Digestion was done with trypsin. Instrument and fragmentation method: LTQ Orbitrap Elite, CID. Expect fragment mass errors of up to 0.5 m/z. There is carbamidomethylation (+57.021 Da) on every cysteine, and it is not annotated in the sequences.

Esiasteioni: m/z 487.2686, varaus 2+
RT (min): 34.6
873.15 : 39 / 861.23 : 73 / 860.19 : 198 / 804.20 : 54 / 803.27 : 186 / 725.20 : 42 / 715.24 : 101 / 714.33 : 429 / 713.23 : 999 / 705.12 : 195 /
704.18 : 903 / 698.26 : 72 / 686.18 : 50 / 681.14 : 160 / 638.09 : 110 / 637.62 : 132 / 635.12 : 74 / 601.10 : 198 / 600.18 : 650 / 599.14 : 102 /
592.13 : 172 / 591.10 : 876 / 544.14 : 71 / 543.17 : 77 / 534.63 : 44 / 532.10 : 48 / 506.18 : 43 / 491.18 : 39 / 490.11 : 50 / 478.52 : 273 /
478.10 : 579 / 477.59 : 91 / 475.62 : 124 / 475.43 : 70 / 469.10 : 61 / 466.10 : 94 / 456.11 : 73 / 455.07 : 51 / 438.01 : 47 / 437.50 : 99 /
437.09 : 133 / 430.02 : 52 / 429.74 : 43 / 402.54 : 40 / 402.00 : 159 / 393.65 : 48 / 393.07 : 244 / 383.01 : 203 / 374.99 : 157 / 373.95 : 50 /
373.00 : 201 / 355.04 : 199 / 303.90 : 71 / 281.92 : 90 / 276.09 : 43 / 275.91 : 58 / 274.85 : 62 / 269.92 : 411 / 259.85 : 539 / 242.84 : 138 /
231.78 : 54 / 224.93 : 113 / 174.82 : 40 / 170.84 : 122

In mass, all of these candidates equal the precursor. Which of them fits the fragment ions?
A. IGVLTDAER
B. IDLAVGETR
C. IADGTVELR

A, peptide IGVLTDAER.

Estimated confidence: 0.99
Annotated peaks: b2 (170.84), y1 (174.82), b3 (269.92), y2 (303.90), a4 (355.04), y3 (374.99), b4 (383.01), y7^2 (402.00), a5 (456.11), b5-H2O (466.10), precursor-H2O^2 (478.10), y4 (490.11), y5 (591.10), y5 M+1 (592.13), b6 (599.14), y6-H2O (686.18), y6 (704.18), y6 M+1 (705.12), y7 (803.27), y7 M+1 (804.20), y8 (860.19), y8 M+1 (861.23)